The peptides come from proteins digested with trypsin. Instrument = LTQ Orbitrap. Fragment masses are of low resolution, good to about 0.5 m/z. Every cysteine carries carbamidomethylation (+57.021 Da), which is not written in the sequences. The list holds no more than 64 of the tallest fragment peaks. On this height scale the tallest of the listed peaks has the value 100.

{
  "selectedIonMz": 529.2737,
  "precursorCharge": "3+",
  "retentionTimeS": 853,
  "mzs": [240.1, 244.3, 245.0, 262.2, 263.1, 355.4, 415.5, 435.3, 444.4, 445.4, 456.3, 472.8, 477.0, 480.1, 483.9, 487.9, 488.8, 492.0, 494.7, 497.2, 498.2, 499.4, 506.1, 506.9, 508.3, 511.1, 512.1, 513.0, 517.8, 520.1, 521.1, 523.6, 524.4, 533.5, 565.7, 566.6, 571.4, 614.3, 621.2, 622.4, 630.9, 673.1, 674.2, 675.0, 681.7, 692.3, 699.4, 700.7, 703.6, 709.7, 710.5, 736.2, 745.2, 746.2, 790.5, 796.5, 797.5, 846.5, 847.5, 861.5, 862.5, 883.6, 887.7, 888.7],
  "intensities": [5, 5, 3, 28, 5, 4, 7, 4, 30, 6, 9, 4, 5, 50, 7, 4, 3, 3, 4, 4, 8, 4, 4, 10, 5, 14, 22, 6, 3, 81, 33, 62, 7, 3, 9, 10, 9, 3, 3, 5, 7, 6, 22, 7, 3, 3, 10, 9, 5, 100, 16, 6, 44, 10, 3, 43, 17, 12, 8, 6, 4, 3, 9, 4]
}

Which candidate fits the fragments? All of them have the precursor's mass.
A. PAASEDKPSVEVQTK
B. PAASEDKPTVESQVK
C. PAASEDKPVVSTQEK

A fits best.

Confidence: 99%
Peak assignments:
444.4 y8²⁺
456.3 b5
523.6 parent-H2O³⁺
565.7 y10²⁺
571.4 b6
674.2 y12²⁺
699.4 b7
703.6 y6
709.7 y13²⁺
745.2 y14²⁺
790.5 y7
796.5 b8
797.5 b8 M+1
883.6 b9
887.7 y8
888.7 y8 M+1